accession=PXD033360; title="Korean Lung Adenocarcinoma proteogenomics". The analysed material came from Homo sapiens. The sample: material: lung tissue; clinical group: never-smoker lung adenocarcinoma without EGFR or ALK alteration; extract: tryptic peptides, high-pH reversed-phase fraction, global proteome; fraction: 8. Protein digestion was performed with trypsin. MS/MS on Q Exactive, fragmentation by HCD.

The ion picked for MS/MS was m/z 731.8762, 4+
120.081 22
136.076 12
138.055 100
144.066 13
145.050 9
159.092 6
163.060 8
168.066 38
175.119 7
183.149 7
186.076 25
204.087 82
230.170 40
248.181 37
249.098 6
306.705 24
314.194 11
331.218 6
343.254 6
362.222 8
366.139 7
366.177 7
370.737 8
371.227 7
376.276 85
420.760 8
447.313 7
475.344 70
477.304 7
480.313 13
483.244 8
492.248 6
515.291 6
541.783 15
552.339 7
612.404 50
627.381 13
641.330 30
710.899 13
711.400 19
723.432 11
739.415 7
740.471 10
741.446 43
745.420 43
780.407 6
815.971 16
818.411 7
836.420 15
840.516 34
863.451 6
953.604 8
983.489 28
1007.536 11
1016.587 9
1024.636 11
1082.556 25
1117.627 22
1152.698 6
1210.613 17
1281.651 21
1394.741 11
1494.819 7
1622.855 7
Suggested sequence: unidentified
Neutral mass: 2923.476 Da